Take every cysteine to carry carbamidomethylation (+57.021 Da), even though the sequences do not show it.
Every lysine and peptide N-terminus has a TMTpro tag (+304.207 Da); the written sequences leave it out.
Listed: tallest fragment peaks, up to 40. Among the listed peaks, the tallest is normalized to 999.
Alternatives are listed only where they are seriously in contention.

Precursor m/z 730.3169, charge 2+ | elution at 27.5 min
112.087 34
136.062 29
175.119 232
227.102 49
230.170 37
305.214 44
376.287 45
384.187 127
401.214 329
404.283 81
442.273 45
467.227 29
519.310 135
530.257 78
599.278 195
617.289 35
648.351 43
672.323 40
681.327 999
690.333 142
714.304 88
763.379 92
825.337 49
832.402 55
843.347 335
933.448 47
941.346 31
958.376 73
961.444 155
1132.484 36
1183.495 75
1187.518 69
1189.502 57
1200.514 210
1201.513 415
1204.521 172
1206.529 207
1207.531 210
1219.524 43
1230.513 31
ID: VDEDS[Phospho]EPER (prob. 99%)
Mods: phosphorylation on S5
Calculated monoisotopic mass: 1458.6200 Da
Explained intensity: 61%
Cleavages seen: 7 of 8
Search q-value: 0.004
Termini: one end was not made by the enzyme
Stretches of unproven order: P7-E8
Marked peaks: 112.087 = imm. R-NH3, 175.119 = y1, 227.102 = internal EP, 305.214 = whole tag, 376.287 = a1, 384.187 = y3-NH3, 401.214 = y3, 404.283 = b1, 519.310 = b2, 530.257 = y4, 599.278 = y5-H3PO4, 648.351 = b3, 681.327 = precursor-H3PO4(2+), 714.304 = y6-H3PO4, 763.379 = b4, 832.402 = b5-H3PO4, 843.347 = y7-H3PO4, 958.376 = y8-H3PO4, 961.444 = b6-H3PO4

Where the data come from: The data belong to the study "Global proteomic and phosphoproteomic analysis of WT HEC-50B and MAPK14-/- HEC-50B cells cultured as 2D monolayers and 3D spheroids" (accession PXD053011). The sample was sourced from Homo sapiens. Enzyme used for proteolysis: trypsin. Fragment spectra were generated by HCD and measured on Orbitrap Exploris 480.